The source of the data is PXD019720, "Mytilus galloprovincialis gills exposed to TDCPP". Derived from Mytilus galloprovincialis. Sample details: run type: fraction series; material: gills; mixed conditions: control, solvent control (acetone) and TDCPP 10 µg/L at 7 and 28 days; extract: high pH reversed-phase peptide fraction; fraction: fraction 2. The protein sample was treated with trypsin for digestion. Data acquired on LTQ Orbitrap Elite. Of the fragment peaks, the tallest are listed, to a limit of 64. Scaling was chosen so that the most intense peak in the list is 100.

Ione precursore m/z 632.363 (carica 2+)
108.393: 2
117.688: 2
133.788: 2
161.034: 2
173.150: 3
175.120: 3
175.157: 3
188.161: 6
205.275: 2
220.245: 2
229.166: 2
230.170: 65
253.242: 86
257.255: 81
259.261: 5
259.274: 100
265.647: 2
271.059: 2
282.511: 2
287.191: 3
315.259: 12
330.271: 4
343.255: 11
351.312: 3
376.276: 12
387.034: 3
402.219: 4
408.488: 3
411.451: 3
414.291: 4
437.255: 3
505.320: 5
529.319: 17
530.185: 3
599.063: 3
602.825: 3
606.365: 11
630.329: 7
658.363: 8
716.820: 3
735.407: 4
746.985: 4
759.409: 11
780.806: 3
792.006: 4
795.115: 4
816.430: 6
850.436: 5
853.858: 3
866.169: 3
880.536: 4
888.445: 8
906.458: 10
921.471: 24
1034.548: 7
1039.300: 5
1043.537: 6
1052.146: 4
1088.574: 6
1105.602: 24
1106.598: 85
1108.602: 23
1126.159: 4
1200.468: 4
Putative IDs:
1. [+229.1629]-LADETEK[+229.1629] | 0.99
Molecular formula: C49[13C]8H96N10[15N]2O19 | Monoisotopic mass: 1262.7124 Da | Share of listed intensity explained: 26% | Bonds covered: 6 of 6 | From protein: Tektin (MGAL_10B025588, A0A8B6GPN2) | Position in protein: 44-50
Fragment ions:
- y1 +K[+229.1629], 376.28
- y2 +E, 505.32
- y3 +T, 606.37
- y4 +E, 735.41
- y5 +D, 850.44
- y6 +A, 921.47
- b1 +[+229.1629]-L, 343.26
- b2 +A, 414.29
- b3 +D, 529.32
- b4 +E, 658.36
- b5 +T, 759.41
- b6 +E, 888.45
- a1, 315.26
- intact tag, 230.17